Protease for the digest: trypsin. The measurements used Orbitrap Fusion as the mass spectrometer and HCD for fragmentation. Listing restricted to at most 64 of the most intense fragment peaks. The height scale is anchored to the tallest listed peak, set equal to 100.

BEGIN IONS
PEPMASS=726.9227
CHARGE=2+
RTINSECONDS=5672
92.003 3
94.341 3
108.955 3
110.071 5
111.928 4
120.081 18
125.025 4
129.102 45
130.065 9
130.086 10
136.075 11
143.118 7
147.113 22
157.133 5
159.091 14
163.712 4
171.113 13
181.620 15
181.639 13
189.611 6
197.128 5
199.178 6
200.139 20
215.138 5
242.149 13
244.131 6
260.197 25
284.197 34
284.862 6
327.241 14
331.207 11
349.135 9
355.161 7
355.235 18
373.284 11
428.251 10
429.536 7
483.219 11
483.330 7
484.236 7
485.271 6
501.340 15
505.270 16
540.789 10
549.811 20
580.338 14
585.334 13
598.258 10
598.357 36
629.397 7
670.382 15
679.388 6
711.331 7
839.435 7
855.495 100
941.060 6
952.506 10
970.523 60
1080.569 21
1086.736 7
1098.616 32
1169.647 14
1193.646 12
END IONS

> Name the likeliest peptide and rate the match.
1. LGLAKDPEQGALLK (high)

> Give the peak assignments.
y1-H2O at 129.10, y1-NH3 at 130.09, a2 at 143.12, y1 at 147.11, b2 at 171.11, int. AK at 200.14, int. GLA at 242.15, int. KD at 244.13, y2 at 260.20, b3 at 284.20, a4 at 327.24, int. PEQ at 355.16, b4 at 355.24, y3 at 373.28, y8^2+ at 428.25, int. PEQGA at 483.22, b5 at 483.33, y5 at 501.34, b10^2+ at 505.27, b11^2+ at 540.79, y10^2+ at 549.81, b6-H2O at 580.34, y11^2+ at 585.33, b6 at 598.36, y6 at 629.40, y13^2+ at 670.38, y8 at 855.50, b9 at 952.51, y9 at 970.52, b11 at 1080.57, y10 at 1098.62, y11 at 1169.65, b12 at 1193.65

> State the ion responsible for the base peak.
The m/z 855.495 peak is y8, meaning the last 8 residues (PEQGALLK), charge 1+.

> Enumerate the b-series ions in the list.
b2, b3, b4, b5, b6, b9, b10, b11 and b12.